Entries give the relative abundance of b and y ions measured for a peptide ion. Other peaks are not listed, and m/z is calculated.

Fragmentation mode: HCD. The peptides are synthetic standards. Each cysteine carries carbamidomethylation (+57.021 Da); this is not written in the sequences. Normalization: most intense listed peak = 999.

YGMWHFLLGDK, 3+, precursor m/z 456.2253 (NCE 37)
BEGIN PEAKS
319.161 ... 999 (y3),
147.113 ... 873 (y1),
692.398 ... 849 (y6),
432.245 ... 825 (y4),
545.329 ... 584 (y5),
415.232 ... 576 (y7^2),
829.457 ... 489 (y7),
262.140 ... 474 (y2),
221.092 ... 208 (b2),
1015.536 ... 106 (y8),
822.339 ... 69 (b6)
END PEAKS

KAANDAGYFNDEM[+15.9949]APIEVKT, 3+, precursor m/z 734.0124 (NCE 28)
BEGIN PEAKS
248.160 ... 999 (y2),
791.368 ... 589 (b8),
686.408 ... 588 (y6),
757.445 ... 297 (y7),
347.229 ... 282 (y3),
476.271 ... 278 (y4),
628.305 ... 274 (b7),
343.708 ... 273 (y6^2),
938.437 ... 217 (b9),
904.481 ... 213 (y8),
584.257 ... 139 (b11^2),
571.283 ... 123 (b6),
500.246 ... 105 (b5),
1052.480 ... 86 (b10),
648.778 ... 81 (b12^2),
722.296 ... 78 (b13^2),
1033.523 ... 77 (y9),
1167.506 ... 77 (b11),
1148.550 ... 76 (y10),
120.066 ... 60 (y1),
589.356 ... 49 (y5),
379.226 ... 46 (y7^2),
452.744 ... 44 (y8^2),
271.176 ... 38 (b3),
757.814 ... 34 (b14^2),
1262.593 ... 29 (y11),
200.139 ... 28 (b2),
385.219 ... 26 (b4),
526.743 ... 21 (b10^2),
927.404 ... 19 (b17^2),
631.800 ... 19 (y11^2),
1296.549 ... 19 (b12),
396.188 ... 18 (b8^2),
469.722 ... 17 (b9^2),
806.341 ... 17 (b15^2),
517.265 ... 15 (y9^2),
314.656 ... 14 (b7^2),
862.883 ... 11 (b16^2),
286.145 ... 10 (b6^2),
574.779 ... 9 (y10^2),
815.377 ... 7 (y14^2),
1036.468 ... 6 (y19^2)
END PEAKS

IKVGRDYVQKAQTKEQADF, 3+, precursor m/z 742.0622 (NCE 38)
BEGIN PEAKS
166.086 ... 999 (y1),
931.536 ... 713 (b8),
1059.595 ... 635 (b9),
281.113 ... 500 (y2),
629.867 ... 453 (b11^2),
242.186 ... 388 (b2),
669.404 ... 348 (b6),
832.468 ... 334 (b7),
737.346 ... 262 (y6),
1187.690 ... 216 (b10),
341.255 ... 204 (b3),
1037.490 ... 182 (y9),
838.394 ... 165 (y7),
808.468 ... 160 (b14^2),
992.000 ... 150 (y17^2),
530.301 ... 134 (b9^2),
744.420 ... 134 (b13^2),
1165.585 ... 130 (y10),
872.989 ... 124 (b15^2),
966.453 ... 121 (y8),
1258.727 ... 103 (b11),
594.348 ... 90 (b10^2),
554.377 ... 87 (b5),
937.018 ... 82 (b16^2),
480.209 ... 77 (y4),
466.272 ... 76 (b8^2),
1386.785 ... 75 (b12),
352.150 ... 66 (y3),
369.177 ... 65 (y6^2),
416.737 ... 61 (b7^2)
END PEAKS

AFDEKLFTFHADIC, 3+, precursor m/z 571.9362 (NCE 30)
BEGIN PEAKS
711.838 ... 999 (b12^2),
179.048 ... 782 (y1),
748.348 ... 134 (y12^2),
768.380 ... 114 (b13^2),
219.113 ... 98 (b2),
618.806 ... 74 (b10^2),
704.361 ... 68 (b6),
654.325 ... 56 (b11^2),
334.140 ... 47 (b3),
1099.546 ... 44 (b9),
292.133 ... 42 (y2),
690.834 ... 40 (y11^2),
1010.440 ... 40 (y8),
863.372 ... 35 (y7),
463.182 ... 34 (b4),
821.882 ... 31 (y13^2),
762.324 ... 28 (y6),
615.255 ... 28 (y5),
851.430 ... 25 (b7),
1123.524 ... 22 (y9),
591.277 ... 22 (b5),
626.313 ... 16 (y10^2),
478.197 ... 16 (y4)
END PEAKS

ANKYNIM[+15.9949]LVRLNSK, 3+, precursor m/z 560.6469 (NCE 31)
BEGIN PEAKS
683.879 ... 999 (y11^2),
747.927 ... 508 (y12^2),
602.348 ... 405 (y10^2),
716.441 ... 195 (y6),
186.087 ... 174 (b2),
545.326 ... 137 (y9^2),
147.113 ... 136 (y1),
829.525 ... 100 (y7),
234.145 ... 90 (y2),
488.784 ... 89 (y8^2),
617.373 ... 88 (y5),
477.246 ... 87 (b4),
804.948 ... 69 (y13^2),
314.182 ... 59 (b3),
976.561 ... 55 (y8),
591.289 ... 51 (b5),
704.373 ... 50 (b6),
723.898 ... 36 (b12^2),
767.414 ... 24 (b13^2),
348.188 ... 21 (y3),
666.876 ... 20 (b11^2),
358.724 ... 18 (y6^2),
415.266 ... 16 (y7^2),
610.334 ... 16 (b10^2),
461.272 ... 15 (y4),
1089.645 ... 15 (y9),
426.208 ... 12 (b7^2)
END PEAKS

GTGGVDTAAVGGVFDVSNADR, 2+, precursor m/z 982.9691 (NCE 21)
BEGIN PEAKS
1136.533 ... 999 (y11),
829.405 ... 426 (b10),
1235.601 ... 335 (y12),
923.422 ... 304 (y8),
1306.639 ... 288 (y13),
1079.512 ... 244 (y10),
562.258 ... 240 (y5),
730.337 ... 190 (b9),
659.299 ... 147 (b8),
776.353 ... 120 (y7),
661.326 ... 118 (y6),
1377.676 ... 112 (y14),
1042.516 ... 105 (b13),
886.427 ... 105 (b11),
487.215 ... 88 (b6),
1593.750 ... 88 (y16),
372.188 ... 81 (b5),
588.262 ... 79 (b7),
1478.723 ... 72 (y15),
175.119 ... 69 (y1),
1022.490 ... 66 (y9),
903.935 ... 59 (y19^2),
475.226 ... 58 (y4),
1403.680 ... 54 (b16),
290.146 ... 50 (y2),
1189.585 ... 44 (b14),
943.448 ... 42 (b12),
1304.612 ... 38 (b15),
361.183 ... 36 (y3),
273.119 ... 22 (b4),
1490.712 ... 14 (b17),
1675.792 ... 14 (b19),
1790.819 ... 14 (b20),
875.424 ... 13 (y18^2),
846.913 ... 12 (y17^2),
797.379 ... 7 (y16^2),
954.458 ... 6 (y20^2)
END PEAKS

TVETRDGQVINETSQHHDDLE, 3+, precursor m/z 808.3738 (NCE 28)
BEGIN PEAKS
986.490 ... 999 (b9),
887.422 ... 675 (b8),
1324.540 ... 511 (y11),
201.123 ... 419 (b2),
759.363 ... 385 (b7),
1111.999 ... 321 (y19^2),
1099.574 ... 319 (b10),
980.407 ... 311 (y8),
1081.454 ... 310 (y9),
1081.989 ... 301 (b19^2),
444.215 ... 300 (b8^2),
493.749 ... 244 (b9^2),
765.316 ... 228 (y6),
662.774 ... 216 (y11^2),
628.257 ... 203 (y5),
671.833 ... 177 (b12^2),
1210.497 ... 163 (y10),
148.060 ... 163 (y1),
719.316 ... 131 (y12^2),
1047.478 ... 114 (y18^2),
1213.617 ... 111 (b11),
1437.624 ... 102 (y12),
261.145 ... 95 (y2),
893.375 ... 87 (y7),
1342.660 ... 84 (b12),
550.291 ... 70 (b10^2),
541.231 ... 68 (y9^2),
330.166 ... 67 (b3),
607.312 ... 62 (b11^2),
1138.531 ... 58 (b20^2),
1024.475 ... 51 (b18^2),
966.962 ... 48 (b17^2),
587.315 ... 44 (b5),
605.752 ... 42 (y10^2)
END PEAKS

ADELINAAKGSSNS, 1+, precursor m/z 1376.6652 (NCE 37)
BEGIN PEAKS
316.114 ... 999 (b3),
429.198 ... 487 (b4),
187.071 ... 450 (b2),
579.273 ... 232 (y6),
650.310 ... 91 (y7),
727.362 ... 67 (b7),
542.282 ... 55 (b5),
656.325 ... 54 (b6),
983.516 ... 37 (b10)
END PEAKS

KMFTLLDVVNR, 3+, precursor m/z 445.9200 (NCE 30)
BEGIN PEAKS
602.326 ... 999 (y5),
388.230 ... 779 (y3),
621.343 ... 581 (b5),
487.299 ... 422 (y4),
289.162 ... 236 (y2),
849.454 ... 202 (b7),
508.259 ... 149 (b4),
715.410 ... 127 (y6),
175.119 ... 121 (y1),
604.329 ... 103 (y10^2),
407.211 ... 54 (b3),
734.427 ... 53 (b6),
244.153 ... 50 (y4^2),
358.208 ... 28 (y6^2),
194.619 ... 23 (y3^2),
948.522 ... 23 (b8),
260.143 ... 21 (b2),
301.666 ... 8 (y5^2),
425.231 ... 5 (b7^2),
367.717 ... 5 (b6^2)
END PEAKS

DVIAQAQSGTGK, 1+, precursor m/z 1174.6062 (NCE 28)
BEGIN PEAKS
648.331 ... 999 (y7),
847.427 ... 925 (y9),
449.235 ... 892 (y5),
577.294 ... 855 (y6),
598.320 ... 707 (b6),
776.390 ... 574 (y8),
399.224 ... 421 (b4),
960.511 ... 364 (y10),
726.378 ... 328 (b7),
328.187 ... 314 (b3),
527.282 ... 232 (b5),
971.479 ... 190 (b10)
END PEAKS

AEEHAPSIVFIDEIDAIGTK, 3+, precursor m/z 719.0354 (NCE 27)
BEGIN PEAKS
961.484 ... 999 (y9),
934.463 ... 587 (b9),
1081.531 ... 499 (b10),
604.330 ... 432 (y6),
717.414 ... 363 (y7),
846.457 ... 304 (y8),
1074.568 ... 289 (y10),
305.182 ... 229 (y3),
541.269 ... 227 (b10^2),
655.325 ... 127 (b12^2),
1194.615 ... 79 (b11),
489.303 ... 78 (y5),
418.266 ... 71 (y4),
1221.636 ... 67 (y11),
147.113 ... 61 (y1),
537.787 ... 53 (y10^2),
467.735 ... 53 (b9^2),
248.160 ... 39 (y2)
END PEAKS

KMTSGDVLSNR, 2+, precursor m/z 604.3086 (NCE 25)
BEGIN PEAKS
948.474 ... 999 (y9),
1079.515 ... 681 (y10),
847.427 ... 303 (y8),
588.346 ... 277 (y5),
260.143 ... 236 (b2),
620.271 ... 150 (b6),
760.395 ... 137 (y7),
361.190 ... 117 (b3),
489.278 ... 102 (y4),
175.119 ... 91 (y1),
376.194 ... 76 (y3),
832.423 ... 67 (b8),
703.373 ... 64 (y6),
540.261 ... 49 (y10^2),
505.244 ... 48 (b5),
448.222 ... 37 (b4),
719.339 ... 35 (b7),
289.162 ... 27 (y2)
END PEAKS

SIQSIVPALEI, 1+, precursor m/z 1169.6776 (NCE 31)
BEGIN PEAKS
542.318 ... 999 (y5),
416.214 ... 371 (b4),
329.182 ... 362 (b3),
641.387 ... 205 (y6),
201.123 ... 170 (b2),
529.298 ... 149 (b5),
628.366 ... 138 (b6)
END PEAKS

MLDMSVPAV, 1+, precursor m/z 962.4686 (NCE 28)
BEGIN PEAKS
286.176 ... 999 (y3),
360.159 ... 777 (b3),
578.231 ... 215 (b5),
677.300 ... 161 (b6),
385.245 ... 138 (y4),
491.199 ... 103 (b4),
245.132 ... 84 (b2),
189.123 ... 29 (y2),
774.352 ... 7 (b7)
END PEAKS